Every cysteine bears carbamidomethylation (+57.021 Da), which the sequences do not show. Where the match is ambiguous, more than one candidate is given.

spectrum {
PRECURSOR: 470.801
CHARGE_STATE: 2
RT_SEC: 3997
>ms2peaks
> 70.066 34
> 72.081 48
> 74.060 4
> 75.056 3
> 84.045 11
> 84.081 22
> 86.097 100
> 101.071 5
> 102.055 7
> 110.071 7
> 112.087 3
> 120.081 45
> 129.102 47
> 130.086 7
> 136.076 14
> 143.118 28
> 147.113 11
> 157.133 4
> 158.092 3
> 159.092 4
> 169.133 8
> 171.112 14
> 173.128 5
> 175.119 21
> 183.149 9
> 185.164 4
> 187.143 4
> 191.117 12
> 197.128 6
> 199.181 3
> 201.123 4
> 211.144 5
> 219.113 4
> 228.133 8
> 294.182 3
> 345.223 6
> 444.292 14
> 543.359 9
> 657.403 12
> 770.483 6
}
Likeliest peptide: GILNVVAVR - almost certain, 99%
Modifications: none | Monoisotopic mass: 939.5866 Da | Explained intensity: 48% | Cleavages seen: 6 of 8
Interpreted peaks: 86.097: imm L/I | 72.081: imm V | 143.118: a2 | 175.119: y1 | 444.292: y4 | 171.112: b2 | 657.403: y6 | 543.359: y5 | 228.133: LN internal | 345.223: y3 | 770.483: y7 | 158.092: y1-NH3 | 112.087: imm R-NH3

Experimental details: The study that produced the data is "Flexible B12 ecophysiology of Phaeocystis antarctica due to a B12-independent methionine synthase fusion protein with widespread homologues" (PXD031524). The sample comes from Phaeocystis antarctica. Proteolysis: trypsin. Spectra were acquired on Q Exactive.